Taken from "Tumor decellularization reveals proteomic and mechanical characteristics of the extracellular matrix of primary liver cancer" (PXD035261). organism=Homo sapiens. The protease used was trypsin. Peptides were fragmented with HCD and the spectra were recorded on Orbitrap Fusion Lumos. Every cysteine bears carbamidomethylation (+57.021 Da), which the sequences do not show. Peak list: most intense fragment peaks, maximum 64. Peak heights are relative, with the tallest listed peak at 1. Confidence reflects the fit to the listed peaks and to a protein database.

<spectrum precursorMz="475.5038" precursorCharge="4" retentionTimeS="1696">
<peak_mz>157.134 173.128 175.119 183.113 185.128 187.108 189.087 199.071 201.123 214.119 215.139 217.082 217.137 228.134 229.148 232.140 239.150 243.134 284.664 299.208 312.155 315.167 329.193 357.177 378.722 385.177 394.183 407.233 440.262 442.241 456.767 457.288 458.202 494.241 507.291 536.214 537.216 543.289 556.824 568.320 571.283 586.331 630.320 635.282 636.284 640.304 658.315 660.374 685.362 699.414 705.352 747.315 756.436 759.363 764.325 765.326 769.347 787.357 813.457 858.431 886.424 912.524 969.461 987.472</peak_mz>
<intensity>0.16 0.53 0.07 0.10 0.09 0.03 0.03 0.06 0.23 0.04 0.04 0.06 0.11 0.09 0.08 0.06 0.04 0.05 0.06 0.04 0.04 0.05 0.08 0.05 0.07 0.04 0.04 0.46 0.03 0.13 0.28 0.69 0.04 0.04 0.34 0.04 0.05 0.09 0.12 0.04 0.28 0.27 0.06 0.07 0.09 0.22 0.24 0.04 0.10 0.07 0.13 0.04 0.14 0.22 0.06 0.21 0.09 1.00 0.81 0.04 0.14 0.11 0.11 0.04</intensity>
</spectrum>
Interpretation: VRGEESEVTVGGLEPGRK
Confidence: high
Modified residues: none
Calculated mass: 1897.9858 Da
Intensity explained: 83%
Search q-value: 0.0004
Protein match: Tenascin-X (TNXB, P22105)
Observed mass: 1897.986 Da
Order not fixed by the main ion series: V1-E4, P15-K18
Matched peaks:
m/z 173.128: VT-CO internal
m/z 183.113: VT-H2O internal
m/z 189.087: ES-CO internal
m/z 199.071: ES-H2O internal
m/z 201.123: VT internal
m/z 214.119: VGG internal
m/z 215.139: LE-CO internal
m/z 217.082: ES internal
m/z 228.134: GGL internal
m/z 229.148: y4++
m/z 239.150: b2-NH3
m/z 243.134: LE internal
m/z 284.664: y5-H2O++
m/z 315.167: TVGG internal
m/z 357.177: GGLE internal
m/z 378.722: y7++
m/z 385.177: b7-H2O++
m/z 394.183: b7++
m/z 407.233: y8++
m/z 440.262: y4-NH3
m/z 442.241: b4
m/z 456.767: y9++
m/z 457.288: y4
m/z 494.241: b9++
m/z 507.291: y10++
m/z 543.289: a5
m/z 556.824: y11++
m/z 568.320: y5-H2O
m/z 571.283: b5
m/z 586.331: y5
m/z 630.320: a6
m/z 640.304: b6-H2O
m/z 658.315: b6
m/z 699.414: y6
m/z 756.436: y7
m/z 759.363: a7
m/z 769.347: b7-H2O
m/z 787.357: b7
m/z 813.457: y8
m/z 858.431: a8
m/z 886.424: b8
m/z 912.524: y9
m/z 969.461: b9-H2O
m/z 987.472: b9